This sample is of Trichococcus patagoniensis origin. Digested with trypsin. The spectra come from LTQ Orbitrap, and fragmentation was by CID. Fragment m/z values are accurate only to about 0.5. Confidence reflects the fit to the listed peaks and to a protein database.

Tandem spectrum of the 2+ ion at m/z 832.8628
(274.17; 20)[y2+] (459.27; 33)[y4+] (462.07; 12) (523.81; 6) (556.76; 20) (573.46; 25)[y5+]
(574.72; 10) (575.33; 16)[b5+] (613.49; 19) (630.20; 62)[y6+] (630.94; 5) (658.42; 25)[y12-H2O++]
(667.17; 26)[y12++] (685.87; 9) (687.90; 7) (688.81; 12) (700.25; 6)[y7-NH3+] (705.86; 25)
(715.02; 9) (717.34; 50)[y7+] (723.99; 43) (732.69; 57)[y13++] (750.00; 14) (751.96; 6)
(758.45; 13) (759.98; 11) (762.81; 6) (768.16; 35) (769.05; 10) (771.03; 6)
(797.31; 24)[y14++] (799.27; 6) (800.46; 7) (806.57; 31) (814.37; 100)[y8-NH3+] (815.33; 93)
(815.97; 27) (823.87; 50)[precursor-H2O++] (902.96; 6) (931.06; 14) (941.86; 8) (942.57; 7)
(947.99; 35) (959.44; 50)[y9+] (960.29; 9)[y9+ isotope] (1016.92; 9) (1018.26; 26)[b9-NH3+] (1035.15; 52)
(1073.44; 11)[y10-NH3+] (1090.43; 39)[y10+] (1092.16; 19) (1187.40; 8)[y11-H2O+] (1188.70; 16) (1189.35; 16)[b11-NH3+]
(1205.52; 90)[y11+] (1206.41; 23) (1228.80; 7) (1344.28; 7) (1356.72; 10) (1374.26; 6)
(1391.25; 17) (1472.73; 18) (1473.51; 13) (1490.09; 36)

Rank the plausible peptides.
AEMQDMQNSGNGQVR, probability 99%